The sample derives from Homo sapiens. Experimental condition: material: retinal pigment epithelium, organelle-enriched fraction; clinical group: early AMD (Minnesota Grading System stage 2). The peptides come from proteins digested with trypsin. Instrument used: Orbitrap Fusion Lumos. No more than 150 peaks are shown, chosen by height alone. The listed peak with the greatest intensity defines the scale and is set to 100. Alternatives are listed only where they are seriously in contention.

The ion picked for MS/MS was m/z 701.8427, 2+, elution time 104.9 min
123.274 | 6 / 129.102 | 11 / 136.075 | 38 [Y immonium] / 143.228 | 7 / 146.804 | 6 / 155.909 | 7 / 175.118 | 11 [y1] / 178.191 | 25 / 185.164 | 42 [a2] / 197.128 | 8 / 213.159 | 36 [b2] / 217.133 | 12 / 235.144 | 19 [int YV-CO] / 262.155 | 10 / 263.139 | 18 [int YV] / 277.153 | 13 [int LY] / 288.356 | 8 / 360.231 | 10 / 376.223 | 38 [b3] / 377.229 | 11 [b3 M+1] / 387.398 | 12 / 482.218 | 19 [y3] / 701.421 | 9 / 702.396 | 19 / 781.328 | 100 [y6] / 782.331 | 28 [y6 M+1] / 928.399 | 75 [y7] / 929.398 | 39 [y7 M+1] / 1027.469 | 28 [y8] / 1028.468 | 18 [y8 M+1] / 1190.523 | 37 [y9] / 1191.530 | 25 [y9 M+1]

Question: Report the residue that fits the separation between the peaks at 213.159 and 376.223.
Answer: The difference is 163.064, which corresponds to tyrosine (Y), residue mass 163.063.

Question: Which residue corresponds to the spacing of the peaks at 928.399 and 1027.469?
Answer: The gap comes to 99.070. The residue that fits is valine (V), residue mass 99.068.

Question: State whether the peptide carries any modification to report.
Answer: Yes, list carbamidomethylation on C10.

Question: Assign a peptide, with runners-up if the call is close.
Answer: VLYVFPSDFC(cam)R (0.99)